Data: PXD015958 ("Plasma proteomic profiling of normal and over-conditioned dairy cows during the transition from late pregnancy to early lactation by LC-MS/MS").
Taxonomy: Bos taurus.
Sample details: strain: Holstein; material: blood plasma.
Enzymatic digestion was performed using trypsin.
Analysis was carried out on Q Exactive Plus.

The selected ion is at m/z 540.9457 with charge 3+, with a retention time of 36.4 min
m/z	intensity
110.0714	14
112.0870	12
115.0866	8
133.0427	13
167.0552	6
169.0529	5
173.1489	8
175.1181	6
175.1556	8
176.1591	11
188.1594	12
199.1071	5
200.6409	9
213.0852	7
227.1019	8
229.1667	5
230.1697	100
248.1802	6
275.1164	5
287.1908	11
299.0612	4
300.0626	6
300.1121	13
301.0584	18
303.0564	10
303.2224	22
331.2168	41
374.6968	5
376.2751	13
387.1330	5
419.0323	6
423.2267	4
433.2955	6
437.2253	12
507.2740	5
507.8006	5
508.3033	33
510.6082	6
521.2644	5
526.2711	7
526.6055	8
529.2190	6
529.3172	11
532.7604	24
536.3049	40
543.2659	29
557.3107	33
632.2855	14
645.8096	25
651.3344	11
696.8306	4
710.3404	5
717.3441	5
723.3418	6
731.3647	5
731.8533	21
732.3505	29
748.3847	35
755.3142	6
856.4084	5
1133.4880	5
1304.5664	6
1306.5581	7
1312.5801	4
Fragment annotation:
376.2751  y1
536.3049  y2
651.3344  y3
748.3847  y4
374.6968  y4++
532.7604  y6++
645.8096  y8++
331.2168  b1
557.3107  b3
717.3441  b4
437.2253  b5++
543.2659  b7++
731.3647  y4-NH3
856.4084  b5-NH3
303.2224  a1
529.3172  a3
387.1330  int PEC[Carbamidomethyl]
529.2190  int C[Carbamidomethyl]RPD
755.3142  int PEC[Carbamidomethyl]RPD
112.0870  immonium R-NH3
133.0427  immonium C(cam)
230.1697  tag ion
Ranking: {"[TMT6plex]-TPEC[Carbamidomethyl]RPDC[Carbamidomethyl]K[TMT6plex]": "99%"}
Formula: C61[13C]8H115N17[15N]2O21S2 | Calculated mass: 1619.8165 Da | Precursor error: -0.8 ppm | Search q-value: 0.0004 | From protein: C4b-binding protein alpha chain (C4BPA, Q28065) | Measured neutral mass: 1619.815 Da